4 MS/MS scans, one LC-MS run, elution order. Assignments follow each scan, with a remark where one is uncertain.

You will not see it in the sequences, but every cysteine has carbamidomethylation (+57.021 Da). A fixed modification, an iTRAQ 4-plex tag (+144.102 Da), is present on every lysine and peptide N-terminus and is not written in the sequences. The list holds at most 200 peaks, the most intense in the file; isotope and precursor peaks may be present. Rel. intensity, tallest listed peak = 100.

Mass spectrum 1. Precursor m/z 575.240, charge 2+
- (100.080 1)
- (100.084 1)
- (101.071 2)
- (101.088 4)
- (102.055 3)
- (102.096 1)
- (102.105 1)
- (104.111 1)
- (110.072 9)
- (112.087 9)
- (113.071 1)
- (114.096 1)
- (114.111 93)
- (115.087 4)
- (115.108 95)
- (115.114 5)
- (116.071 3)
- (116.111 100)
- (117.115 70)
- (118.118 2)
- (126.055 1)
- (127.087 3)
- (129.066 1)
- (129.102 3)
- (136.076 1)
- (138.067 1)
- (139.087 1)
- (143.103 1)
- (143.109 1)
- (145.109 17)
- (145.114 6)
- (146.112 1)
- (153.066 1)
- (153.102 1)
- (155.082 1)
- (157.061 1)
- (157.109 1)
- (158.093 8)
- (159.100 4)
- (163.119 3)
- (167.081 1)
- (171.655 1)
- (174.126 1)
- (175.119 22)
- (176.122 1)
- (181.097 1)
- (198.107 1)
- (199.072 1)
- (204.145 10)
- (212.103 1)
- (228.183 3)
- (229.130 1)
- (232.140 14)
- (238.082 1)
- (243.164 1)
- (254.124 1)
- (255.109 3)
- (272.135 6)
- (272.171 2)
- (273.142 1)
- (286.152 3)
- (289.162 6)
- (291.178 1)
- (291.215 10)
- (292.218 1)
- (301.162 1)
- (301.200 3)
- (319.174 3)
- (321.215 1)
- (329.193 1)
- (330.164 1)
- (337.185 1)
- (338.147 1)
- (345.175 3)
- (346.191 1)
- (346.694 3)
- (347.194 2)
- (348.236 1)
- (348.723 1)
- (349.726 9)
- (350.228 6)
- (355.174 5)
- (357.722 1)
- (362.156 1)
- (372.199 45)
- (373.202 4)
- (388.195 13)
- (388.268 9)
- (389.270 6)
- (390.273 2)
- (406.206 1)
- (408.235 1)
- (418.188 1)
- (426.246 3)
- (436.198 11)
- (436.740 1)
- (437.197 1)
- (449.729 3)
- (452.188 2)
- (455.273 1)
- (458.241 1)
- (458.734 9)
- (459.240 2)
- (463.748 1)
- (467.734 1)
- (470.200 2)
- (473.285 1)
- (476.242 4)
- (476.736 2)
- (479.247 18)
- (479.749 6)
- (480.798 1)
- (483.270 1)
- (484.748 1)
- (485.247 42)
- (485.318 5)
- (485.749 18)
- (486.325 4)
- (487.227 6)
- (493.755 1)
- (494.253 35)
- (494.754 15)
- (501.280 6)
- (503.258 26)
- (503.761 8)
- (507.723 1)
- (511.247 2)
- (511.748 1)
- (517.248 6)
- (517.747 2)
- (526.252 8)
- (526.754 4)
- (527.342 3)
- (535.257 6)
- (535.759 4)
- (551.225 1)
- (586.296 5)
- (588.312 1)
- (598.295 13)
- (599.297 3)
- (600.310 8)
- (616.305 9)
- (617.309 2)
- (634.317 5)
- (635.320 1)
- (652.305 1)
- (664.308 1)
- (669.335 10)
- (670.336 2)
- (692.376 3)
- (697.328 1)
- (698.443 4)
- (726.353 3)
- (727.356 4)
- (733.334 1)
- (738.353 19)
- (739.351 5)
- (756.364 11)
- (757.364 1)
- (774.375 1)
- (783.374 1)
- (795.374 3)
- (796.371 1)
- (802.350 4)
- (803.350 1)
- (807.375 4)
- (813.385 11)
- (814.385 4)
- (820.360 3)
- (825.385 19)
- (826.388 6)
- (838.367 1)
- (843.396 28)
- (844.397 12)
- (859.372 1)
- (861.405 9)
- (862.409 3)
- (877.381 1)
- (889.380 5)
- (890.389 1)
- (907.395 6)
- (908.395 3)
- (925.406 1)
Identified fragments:
175.119 → y1 +R
289.162 → y2 +N
436.198 → y3 +M[Oxidation]
551.225 → y4 +D
664.308 → y5 +L
232.140 → b1 +S
319.174 → b2 +S
157.109 → y1-H2O
158.093 → y1-NH3
272.135 → y2-NH3
372.199 → y3-CH4SO
418.188 → y3-H2O
487.227 → y4-CH4SO
600.310 → y5-CH4SO
733.334 → y6-H3PO4
820.360 → y7-H3PO4
301.162 → b2-H2O
388.195 → b3-H3PO4
501.280 → b4-H3PO4
616.305 → b5-H3PO4
877.381 → b7-H3PO4
204.145 → a1
291.178 → a2
526.252 → precursor-H3PO4^2
112.087 → immonium R-NH3
145.109 → whole tag
114.111 → reporter
115.108 → reporter
115.114 → reporter
116.111 → reporter
117.115 → reporter
118.118 → reporter iso1
146.112 → whole tag iso1
176.122 → y1 iso1
373.202 → y3-CH4SO iso1
437.197 → y3 iso1
526.754 → precursor-H3PO4^2 iso1
617.309 → b5-H3PO4 iso1
Top candidate: SSS[Phospho]LDM[Oxidation]NR [almost certain]
Explained intensity: 49% | From protein: RalBP1-associated Eps domain-containing protein 1 (Reps1, O54916) | Organism: Mus musculus | Observed mass: 1148.465 Da | Order taken from the database: none

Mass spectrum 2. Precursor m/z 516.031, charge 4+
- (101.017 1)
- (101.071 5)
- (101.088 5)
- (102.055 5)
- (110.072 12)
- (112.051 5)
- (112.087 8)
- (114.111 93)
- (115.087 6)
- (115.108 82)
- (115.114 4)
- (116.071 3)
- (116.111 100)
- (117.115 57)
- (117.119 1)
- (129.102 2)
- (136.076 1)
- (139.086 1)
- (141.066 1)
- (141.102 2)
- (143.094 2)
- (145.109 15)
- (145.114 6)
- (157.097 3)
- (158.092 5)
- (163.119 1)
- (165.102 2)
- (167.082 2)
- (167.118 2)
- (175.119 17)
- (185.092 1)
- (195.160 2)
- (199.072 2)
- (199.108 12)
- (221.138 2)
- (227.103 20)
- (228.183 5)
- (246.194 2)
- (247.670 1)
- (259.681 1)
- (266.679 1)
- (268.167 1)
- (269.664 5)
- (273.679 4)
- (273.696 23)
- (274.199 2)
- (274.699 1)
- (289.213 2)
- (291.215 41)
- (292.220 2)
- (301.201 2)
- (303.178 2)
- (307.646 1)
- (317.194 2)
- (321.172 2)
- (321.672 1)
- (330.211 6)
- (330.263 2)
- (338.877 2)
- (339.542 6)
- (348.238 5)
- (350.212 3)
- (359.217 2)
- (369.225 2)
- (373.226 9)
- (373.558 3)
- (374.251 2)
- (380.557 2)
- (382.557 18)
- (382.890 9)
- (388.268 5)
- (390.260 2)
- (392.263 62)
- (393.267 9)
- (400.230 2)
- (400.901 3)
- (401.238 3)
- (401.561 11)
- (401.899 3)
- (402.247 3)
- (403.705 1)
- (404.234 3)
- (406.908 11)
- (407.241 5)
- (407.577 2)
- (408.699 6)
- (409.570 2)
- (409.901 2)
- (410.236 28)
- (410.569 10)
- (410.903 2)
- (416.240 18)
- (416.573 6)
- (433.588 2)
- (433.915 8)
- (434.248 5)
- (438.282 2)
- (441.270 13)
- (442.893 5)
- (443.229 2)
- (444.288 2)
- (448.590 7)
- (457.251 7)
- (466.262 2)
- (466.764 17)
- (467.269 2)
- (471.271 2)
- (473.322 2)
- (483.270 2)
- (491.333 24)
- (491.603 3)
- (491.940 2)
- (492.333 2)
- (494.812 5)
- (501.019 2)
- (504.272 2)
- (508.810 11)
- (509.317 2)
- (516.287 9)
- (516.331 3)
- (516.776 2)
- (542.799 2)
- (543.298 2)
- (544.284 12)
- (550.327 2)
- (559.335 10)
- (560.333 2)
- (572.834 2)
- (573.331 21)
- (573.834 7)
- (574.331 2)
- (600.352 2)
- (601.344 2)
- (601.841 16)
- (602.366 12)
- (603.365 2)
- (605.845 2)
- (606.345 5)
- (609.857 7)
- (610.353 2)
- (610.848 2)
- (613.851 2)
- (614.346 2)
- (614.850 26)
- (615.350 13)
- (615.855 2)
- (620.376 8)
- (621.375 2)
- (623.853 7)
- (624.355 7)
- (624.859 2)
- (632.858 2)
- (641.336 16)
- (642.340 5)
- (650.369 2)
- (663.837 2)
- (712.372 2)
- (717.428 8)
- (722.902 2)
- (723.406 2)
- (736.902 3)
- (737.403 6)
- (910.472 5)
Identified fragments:
291.215 → y1 +K
392.263 → y2 +T
491.333 → y3 +V
620.376 → y4 +E
717.428 → y5 +P
359.217 → y5^2
273.679 → b2^2 +KE
374.251 → y2-H2O
473.322 → y3-H2O
602.366 → y4-H2O
350.212 → y5-H2O^2
444.288 → b4-H3PO4^2
508.810 → b5-H3PO4^2
573.331 → b6-H3PO4^2
623.853 → b7-H3PO4^2
663.837 → b7-H2O^2
736.902 → b9-H3PO4^2
102.055 → immonium E
145.109 → whole tag
114.111 → reporter
115.108 → reporter
115.114 → reporter
116.111 → reporter
117.115 → reporter
117.119 → reporter
292.220 → y1 iso1
393.267 → y2 iso1
492.333 → y3 iso1
573.834 → b6-H3PO4^2 iso1
574.331 → b6-H3PO4^2 iso2
603.365 → y4-H2O iso1
621.375 → y4 iso1
624.355 → b7-H3PO4^2 iso1
624.859 → b7-H3PO4^2 iso2
Top candidate: KES[Phospho]KEETPEVTK [almost certain]
Explained intensity: 49% | From protein: Microtubule-associated protein 1B (Map1b, P14873) | Organism: Mus musculus | Observed mass: 2060.095 Da | Order taken from the database: K1-E2, S3-T7

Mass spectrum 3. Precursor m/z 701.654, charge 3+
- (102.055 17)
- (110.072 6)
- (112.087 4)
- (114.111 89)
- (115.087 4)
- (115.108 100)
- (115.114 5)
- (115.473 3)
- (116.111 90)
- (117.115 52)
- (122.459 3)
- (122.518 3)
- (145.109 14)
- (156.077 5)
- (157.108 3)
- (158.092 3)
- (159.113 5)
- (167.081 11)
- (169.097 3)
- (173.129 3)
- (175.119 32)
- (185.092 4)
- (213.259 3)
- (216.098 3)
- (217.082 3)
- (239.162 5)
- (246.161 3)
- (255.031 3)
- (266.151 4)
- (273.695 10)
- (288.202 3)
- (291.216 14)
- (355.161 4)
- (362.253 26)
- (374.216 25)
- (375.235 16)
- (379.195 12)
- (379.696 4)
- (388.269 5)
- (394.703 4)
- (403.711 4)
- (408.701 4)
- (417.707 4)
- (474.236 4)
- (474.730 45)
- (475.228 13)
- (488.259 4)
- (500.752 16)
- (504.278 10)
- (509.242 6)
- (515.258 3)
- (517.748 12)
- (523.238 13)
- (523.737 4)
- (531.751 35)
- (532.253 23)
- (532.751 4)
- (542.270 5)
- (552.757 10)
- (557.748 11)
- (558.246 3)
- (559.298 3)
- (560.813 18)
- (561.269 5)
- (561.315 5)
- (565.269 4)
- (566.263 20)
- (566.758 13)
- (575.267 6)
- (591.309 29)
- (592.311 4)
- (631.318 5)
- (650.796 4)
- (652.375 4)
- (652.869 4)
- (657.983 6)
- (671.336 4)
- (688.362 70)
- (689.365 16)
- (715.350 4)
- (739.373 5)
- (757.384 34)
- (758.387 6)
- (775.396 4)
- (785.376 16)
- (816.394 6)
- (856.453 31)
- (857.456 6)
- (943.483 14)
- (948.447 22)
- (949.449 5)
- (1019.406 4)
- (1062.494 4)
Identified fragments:
175.119 → y1 +R
288.202 → y2 +L
375.235 → y3 +S
504.278 → y4 +E
591.309 → y5 +S
688.362 → y6 +P
559.298 → b3 +ERE
417.707 → b6^2 +SST
948.447 → b7 +N
474.730 → b7^2
1062.494 → b8 +N
531.751 → b8^2
575.267 → b9^2 +S
157.108 → y1-H2O
158.092 → y1-NH3
671.336 → y6-NH3
757.384 → y7-H3PO4
379.195 → y7-H3PO4^2
856.453 → y8-H3PO4
943.483 → y9-H3PO4
542.270 → b3-NH3
715.350 → b5-H2O
816.394 → b6-H2O
408.701 → b6-H2O^2
523.238 → b8-NH3^2
566.263 → b9-H2O^2
246.161 → a1
167.081 → internal PS-H2O
185.092 → internal PS
216.098 → internal TN
217.082 → internal ES
102.055 → immonium E
112.087 → immonium R-NH3
145.109 → whole tag
114.111 → reporter
115.108 → reporter
115.114 → reporter
116.111 → reporter
117.115 → reporter
379.696 → y7-H3PO4^2 iso1
475.228 → b7^2 iso1
523.737 → b8-NH3^2 iso1
532.253 → b8^2 iso1
532.751 → b8^2 iso2
592.311 → y5 iso1
689.365 → y6 iso1
758.387 → y7-H3PO4 iso1
857.456 → y8-H3PO4 iso1
949.449 → b7 iso1
Top candidate: ERESSTNNSVS[Phospho]PSESLR [almost certain]
Explained intensity: 75% | From protein: Transducin-like enhancer protein 3 (Tle3, Q08122) | Organism: Mus musculus | Observed mass: 2101.940 Da | Order taken from the database: E1-E3, S4-T6, V10-S11

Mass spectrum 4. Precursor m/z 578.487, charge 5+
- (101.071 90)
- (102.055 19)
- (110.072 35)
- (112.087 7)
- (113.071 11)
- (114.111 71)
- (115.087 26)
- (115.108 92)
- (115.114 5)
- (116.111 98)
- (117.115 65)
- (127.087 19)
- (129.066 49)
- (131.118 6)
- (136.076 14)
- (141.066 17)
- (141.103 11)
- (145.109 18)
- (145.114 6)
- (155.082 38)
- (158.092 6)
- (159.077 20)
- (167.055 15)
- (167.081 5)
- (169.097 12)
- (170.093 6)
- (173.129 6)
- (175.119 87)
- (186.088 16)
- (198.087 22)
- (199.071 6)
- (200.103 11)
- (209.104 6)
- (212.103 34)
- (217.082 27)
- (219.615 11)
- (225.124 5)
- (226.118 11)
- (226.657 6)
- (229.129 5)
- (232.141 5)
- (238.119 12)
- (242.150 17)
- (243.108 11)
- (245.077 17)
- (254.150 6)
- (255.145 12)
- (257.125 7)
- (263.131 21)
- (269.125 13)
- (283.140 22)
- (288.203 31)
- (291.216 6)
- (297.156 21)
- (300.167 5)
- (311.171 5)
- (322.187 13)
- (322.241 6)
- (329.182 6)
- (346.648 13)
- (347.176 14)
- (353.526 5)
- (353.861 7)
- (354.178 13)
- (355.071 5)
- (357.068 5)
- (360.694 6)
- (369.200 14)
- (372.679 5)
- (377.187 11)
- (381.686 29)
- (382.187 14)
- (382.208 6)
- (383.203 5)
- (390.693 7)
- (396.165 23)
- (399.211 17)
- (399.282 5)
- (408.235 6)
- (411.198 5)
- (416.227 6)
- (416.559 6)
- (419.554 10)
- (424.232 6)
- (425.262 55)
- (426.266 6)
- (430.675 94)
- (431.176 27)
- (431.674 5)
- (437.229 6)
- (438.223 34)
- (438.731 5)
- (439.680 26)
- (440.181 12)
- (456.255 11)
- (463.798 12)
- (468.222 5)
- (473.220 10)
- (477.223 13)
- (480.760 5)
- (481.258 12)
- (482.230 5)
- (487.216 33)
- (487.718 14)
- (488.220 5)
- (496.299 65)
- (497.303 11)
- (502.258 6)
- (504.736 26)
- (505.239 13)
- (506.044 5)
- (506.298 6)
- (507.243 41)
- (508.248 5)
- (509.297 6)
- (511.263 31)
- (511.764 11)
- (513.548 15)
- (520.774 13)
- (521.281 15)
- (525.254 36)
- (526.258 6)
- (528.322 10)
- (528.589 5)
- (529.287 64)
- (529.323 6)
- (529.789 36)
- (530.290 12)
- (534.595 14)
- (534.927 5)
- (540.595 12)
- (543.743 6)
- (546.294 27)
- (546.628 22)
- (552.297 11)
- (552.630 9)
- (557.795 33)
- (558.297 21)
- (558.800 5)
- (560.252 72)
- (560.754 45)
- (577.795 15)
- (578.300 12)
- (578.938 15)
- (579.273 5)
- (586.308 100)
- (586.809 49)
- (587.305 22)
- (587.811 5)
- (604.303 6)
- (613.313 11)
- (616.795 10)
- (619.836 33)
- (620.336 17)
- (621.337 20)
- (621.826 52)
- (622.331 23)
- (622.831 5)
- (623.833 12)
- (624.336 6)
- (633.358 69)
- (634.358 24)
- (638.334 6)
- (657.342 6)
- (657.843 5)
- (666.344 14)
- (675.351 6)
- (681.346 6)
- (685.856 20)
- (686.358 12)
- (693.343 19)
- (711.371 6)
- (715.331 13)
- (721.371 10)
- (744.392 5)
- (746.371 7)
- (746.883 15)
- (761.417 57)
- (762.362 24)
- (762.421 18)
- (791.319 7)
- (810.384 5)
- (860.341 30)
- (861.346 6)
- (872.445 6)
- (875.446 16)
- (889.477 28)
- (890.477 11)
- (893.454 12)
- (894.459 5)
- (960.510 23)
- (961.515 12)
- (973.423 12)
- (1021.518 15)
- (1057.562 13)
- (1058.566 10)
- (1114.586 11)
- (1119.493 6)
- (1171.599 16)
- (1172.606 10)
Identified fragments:
175.119 → y1 +R
288.203 → y2 +L
425.262 → y3 +H
496.299 → y4 +A
633.358 → y5 +H
761.417 → y6 +Q
889.477 → y7 +Q
960.510 → y8 +A
480.760 → y8^2
1057.562 → y9 +P
529.287 → y9^2
1114.586 → y10 +G
557.795 → y10^2
1171.599 → y11 +G
586.308 → y11^2
621.826 → y12^2 +A
657.342 → y13^2 +A
685.856 → y14^2 +G
721.371 → y15^2 +A
232.141 → b1 +S
369.200 → b2 +H
791.319 → b6
396.165 → b6^2
439.680 → b7^2 +S
1119.493 → b9 +LQ
560.252 → b9^2
616.795 → b10^2 +L
158.092 → y1-NH3
408.235 → y3-NH3
744.392 → y6-NH3
872.445 → y7-NH3
520.774 → y9-NH3^2
613.313 → y12-NH3^2
438.223 → b3-H3PO4
219.615 → b3-H3PO4^2
525.254 → b4-H3PO4
263.131 → b4-H3PO4^2
693.343 → b6-H3PO4
347.176 → b6-H3PO4^2
860.341 → b7-H2O
390.693 → b7-H3PO4^2
430.675 → b7-H2O^2
893.454 → b8-H3PO4
973.423 → b8-H2O
487.216 → b8-H2O^2
1021.518 → b9-H3PO4
511.263 → b9-H3PO4^2
675.351 → b13-H3PO4^2
715.331 → b13-H2O^2
127.087 → internal GP-CO
129.066 → internal GA
141.066 → internal AS-H2O
141.103 → internal PA-CO
155.082 → internal GP
159.077 → internal AS
169.097 → internal PA
186.088 → internal GAG
200.103 → internal AQ
209.104 → internal HA
212.103 → internal GGP
226.118 → internal GPA
229.129 → internal QQ-CO
242.150 → internal LQ
257.125 → internal QQ
283.140 → internal AGGP
297.156 → internal PAQ
311.171 → internal SLQ-H2O
322.187 → internal AHL
329.182 → internal SLQ
354.178 → internal GPAQ
101.071 → immonium Q
110.072 → immonium H
112.087 → immonium R-NH3
145.109 → whole tag
114.111 → reporter
115.108 → reporter
115.114 → reporter
116.111 → reporter
117.115 → reporter
426.266 → y3 iso1
431.176 → b7-H2O^2 iso1
431.674 → b7-H2O^2 iso2
440.181 → b7^2 iso1
487.718 → b8-H2O^2 iso1
488.220 → b8-H2O^2 iso2
497.303 → y4 iso1
511.764 → b9-H3PO4^2 iso1
526.258 → b4-H3PO4 iso1
529.789 → y9^2 iso1
530.290 → y9^2 iso2
558.297 → y10^2 iso1
558.800 → y10^2 iso2
560.754 → b9^2 iso1
586.809 → y11^2 iso1
622.331 → y12^2 iso1
622.831 → y12^2 iso2
634.358 → y5 iso1
657.843 → y13^2 iso1
686.358 → y14^2 iso1
762.421 → y6 iso1
861.346 → b7-H2O iso1
890.477 → y7 iso1
894.459 → b8-H3PO4 iso1
961.515 → y8 iso1
1058.566 → y9 iso1
1172.606 → y11 iso1
Top candidate: SHS[Phospho]SPASLQLGTGAGAAGGPAQQHAHLR [more likely than not] / SHSS[Phospho]PASLQLGTGAGAAGGPAQQHAHLR [less likely]
From protein: WW domain-containing transcription regulator protein 1 (Wwtr1, Q9EPK5) | Organism: Mus musculus | Observed mass: 2887.399 Da

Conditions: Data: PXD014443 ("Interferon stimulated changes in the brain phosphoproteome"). The sample derives from Mus musculus. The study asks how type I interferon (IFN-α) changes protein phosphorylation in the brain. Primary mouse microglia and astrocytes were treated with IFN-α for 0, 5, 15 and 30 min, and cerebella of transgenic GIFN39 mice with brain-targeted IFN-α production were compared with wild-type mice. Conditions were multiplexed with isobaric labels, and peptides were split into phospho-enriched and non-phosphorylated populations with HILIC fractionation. Recorded for this sample: material: primary astrocytes; extract: singly phosphorylated peptides; fraction: 2. Enzyme used for proteolysis: trypsin. Measurements were performed with Q Exactive as the instrument.